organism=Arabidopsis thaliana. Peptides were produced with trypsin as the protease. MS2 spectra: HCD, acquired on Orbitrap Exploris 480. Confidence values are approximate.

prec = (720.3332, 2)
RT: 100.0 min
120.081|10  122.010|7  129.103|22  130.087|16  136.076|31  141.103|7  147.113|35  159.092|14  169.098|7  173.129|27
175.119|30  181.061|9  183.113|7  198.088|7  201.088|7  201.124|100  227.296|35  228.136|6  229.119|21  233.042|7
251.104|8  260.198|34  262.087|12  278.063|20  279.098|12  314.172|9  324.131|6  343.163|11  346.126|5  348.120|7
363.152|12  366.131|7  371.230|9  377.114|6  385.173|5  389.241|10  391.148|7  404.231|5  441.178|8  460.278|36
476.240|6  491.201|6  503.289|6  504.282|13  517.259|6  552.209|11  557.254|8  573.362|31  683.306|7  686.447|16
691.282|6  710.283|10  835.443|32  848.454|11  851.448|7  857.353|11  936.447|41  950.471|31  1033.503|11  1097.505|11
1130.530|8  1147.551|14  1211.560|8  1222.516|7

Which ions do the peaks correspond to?
129.103 y1-H2O; 130.087 y1-NH3; 147.113 y1; 201.088 int. AE; 201.124 a2; 228.136 int. LN; 229.119 b2; 260.198 y2; 262.087 int. NM(ox); 314.172 int. IAE; 343.163 b3; 371.230 y3-H2O; 377.114 int. NM(ox)D; 389.241 y3; 460.278 y4; 491.201 int. DC(mmts)II; 573.362 y5; 686.447 y6; 835.443 y7; 950.471 y8; 1033.503 y9-CH4SO; 1097.505 y9; 1147.551 y10-CH4SO; 1211.560 y10

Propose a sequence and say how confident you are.
#1 DLNM(ox)DC(mmts)IIAEIK: 99%

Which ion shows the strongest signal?
Assignment for m/z 201.124: a2, i.e. the first 2 residues (DL), charge 1+, minus CO.

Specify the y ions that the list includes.
y1, y2, y3, y4, y5, y6, y7, y8, y9 and y10.